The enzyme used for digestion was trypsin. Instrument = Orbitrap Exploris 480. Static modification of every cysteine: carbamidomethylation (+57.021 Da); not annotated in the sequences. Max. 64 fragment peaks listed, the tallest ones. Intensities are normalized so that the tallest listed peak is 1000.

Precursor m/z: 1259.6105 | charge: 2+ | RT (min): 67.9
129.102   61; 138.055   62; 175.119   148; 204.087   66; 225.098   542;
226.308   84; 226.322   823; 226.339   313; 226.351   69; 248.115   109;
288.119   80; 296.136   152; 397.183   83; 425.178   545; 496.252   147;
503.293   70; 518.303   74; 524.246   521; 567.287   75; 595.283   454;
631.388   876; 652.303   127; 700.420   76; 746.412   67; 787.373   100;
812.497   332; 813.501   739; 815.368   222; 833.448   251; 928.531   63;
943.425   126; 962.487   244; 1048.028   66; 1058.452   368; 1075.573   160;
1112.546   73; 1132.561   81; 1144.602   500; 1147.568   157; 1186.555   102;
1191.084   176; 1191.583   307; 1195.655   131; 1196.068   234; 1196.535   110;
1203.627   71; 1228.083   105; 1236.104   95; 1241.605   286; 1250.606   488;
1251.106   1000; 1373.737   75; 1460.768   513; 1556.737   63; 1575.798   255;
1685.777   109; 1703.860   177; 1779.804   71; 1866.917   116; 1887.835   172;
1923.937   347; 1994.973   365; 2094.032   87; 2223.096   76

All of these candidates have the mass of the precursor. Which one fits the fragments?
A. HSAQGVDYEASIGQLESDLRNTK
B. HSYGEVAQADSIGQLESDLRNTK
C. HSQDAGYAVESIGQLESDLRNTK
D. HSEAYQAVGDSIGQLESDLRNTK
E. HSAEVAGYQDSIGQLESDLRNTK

E fits best. Match counts for b and y ions: 20 for A, 19 for B, 17 for C, 21 for D and 31 for E.

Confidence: 99%
Fragment assignments: y1-H2O (129.102) | b2 (225.098) | internal SAE (288.119) | b3 (296.136) | a4 (397.183) | b4 (425.178) | a5 (496.252) | y4 (518.303) | b5 (524.246) | a6 (567.287) | b6 (595.283) | y5 (631.388) | b7 (652.303) | y6 (746.412) | a8 (787.373) | b8 (815.368) | y7 (833.448) | b9 (943.425) | y8 (962.487) | b10 (1058.452) | y9 (1075.573) | y21 2+ (1147.568) | b22 2+ (1186.555) | y22 2+ (1191.084) | y22 2+ isotope (1191.583) | y10 (1203.627) | p-H2O 2+ (1250.606) | p-NH3 2+ (1251.106) | y12 (1373.737) | y13 (1460.768) | b15 (1556.737) | y14 (1575.798) | b16 (1685.777) | y15 (1703.860) | y16 (1866.917) | b18 (1887.835) | y17 (1923.937) | y18 (1994.973) | y19 (2094.032) | y20 (2223.096)